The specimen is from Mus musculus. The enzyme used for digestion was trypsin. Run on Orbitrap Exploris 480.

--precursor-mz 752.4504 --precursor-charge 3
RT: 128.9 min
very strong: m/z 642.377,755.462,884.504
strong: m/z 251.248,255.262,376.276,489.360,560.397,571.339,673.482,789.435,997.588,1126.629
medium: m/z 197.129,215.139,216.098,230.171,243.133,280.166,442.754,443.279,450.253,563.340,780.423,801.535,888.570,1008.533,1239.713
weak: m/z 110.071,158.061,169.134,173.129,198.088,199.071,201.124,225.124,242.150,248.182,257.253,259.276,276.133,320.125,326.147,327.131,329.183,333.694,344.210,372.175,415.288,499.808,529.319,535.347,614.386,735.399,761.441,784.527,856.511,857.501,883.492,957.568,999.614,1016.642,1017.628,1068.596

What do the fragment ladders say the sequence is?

The uncharged mass of the precursor at m/z 752.4504 (3+) is 2254.329 Da.

y series, C-terminal end first, starting from the mass of water plus a proton (19.018):
y1 376.276: +357.258 = K(+229.16)
y2 489.360: +113.084 = L/I
y3 560.397: +71.037 = A
y4 673.482: +113.085 = L/I
y5 801.535: +128.053 = Q
y6 888.570: +87.035 = S
Mass difference, last y ion to MH+: 1366.77 = a gap that this step does not resolve

Reading from the N-terminal end, the b series starts at a proton (1.007):
b1 344.210: +343.203 = N with the terminal +229.16
b2 443.279: +99.069 = V
b3 571.339: +128.060 = Q
b4 642.377: +71.038 = A
b5 755.462: +113.085 = L/I
b6 884.504: +129.042 = E
b7 997.588: +113.084 = L/I
b8 1126.629: +129.041 = E
b9 1239.713: +113.084 = L/I

The complement of y 888.570 lies 128.06 from b 1239.713: Q

Matched peptide: (+229.16)-NVQALEIELQSQLALK(+229.16). Calculated mass: 2254.330 Da. The ladders do not distinguish L from I.

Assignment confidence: secure, 99%
Peak assignments: int. QS-H2O (198.088), int. LE-CO (215.139), int. QS (216.098), int. LE-H2O (225.124), cleaved tag (230.171), int. LQ (242.150), int. LE (243.133), int. LQS (329.183), b1 (344.210), int. EIE (372.175), y1 (376.276), a2 (415.288), b2 (443.279), y2 (489.360), y7-H2O^2 (499.808), y3 (560.397), b3 (571.339), a4 (614.386), b4 (642.377), y4 (673.482), b5 (755.462), y5 (801.535), a6 (856.511), b6 (884.504), y6 (888.570), b7 (997.588), b8 (1126.629), b9 (1239.713)